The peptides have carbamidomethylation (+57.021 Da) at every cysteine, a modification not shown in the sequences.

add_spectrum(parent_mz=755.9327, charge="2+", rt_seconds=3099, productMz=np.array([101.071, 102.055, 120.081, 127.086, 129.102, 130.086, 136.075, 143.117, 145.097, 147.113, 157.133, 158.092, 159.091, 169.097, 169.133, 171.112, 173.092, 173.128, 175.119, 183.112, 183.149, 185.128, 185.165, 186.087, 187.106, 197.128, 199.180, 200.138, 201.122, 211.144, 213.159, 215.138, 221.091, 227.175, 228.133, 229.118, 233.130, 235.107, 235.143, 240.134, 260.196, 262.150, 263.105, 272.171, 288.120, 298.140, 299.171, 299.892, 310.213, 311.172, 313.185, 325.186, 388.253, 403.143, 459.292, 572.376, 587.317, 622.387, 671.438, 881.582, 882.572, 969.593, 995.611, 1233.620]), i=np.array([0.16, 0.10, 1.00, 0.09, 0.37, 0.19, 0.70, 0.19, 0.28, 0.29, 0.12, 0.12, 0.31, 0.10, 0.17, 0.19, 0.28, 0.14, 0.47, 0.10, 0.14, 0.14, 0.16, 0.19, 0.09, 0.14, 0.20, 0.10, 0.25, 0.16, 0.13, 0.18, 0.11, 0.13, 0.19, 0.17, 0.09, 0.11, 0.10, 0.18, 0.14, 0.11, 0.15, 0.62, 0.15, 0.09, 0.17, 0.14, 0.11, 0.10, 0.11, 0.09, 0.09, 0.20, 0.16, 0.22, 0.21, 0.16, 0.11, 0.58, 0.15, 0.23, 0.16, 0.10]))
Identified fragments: 101.071 = imm(Q) | 129.102 = y1-H2O | 130.086 = y1-NH3 | 145.097 = a2 | 147.113 = y1 | 173.092 = b2 | 260.196 = y2 | 288.120 = b3 | 310.213 = int(PLV) | 313.185 = int(LAQ) | 325.186 = int(LNP) | 388.253 = y3 | 403.143 = b4 | 459.292 = y4 | 572.376 = y5 | 622.387 = int(PLVLAQ) | 671.438 = y6 | 881.582 = y8 | 995.611 = y9
Sequences that fit:
* TADDLNPLVLAQIK | near certain, 99%
Molecular formula: C67H115N17O22 | Theoretical neutral mass: 1509.8403 Da | Backbone bonds with an ion: 11 of 13 | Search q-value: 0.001 | Order not shown by the fragments: T1-A2, P7-L8

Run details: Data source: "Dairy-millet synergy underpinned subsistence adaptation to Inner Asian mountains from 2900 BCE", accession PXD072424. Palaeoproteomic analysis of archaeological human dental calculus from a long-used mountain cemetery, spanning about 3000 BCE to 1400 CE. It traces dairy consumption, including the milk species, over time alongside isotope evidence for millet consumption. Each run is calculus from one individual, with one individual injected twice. The sample: organism: Homo sapiens; material: dental calculus; extract: EDTA demineralization, FASP tryptic digest. enzyme=trypsin. Run on Q Exactive HF.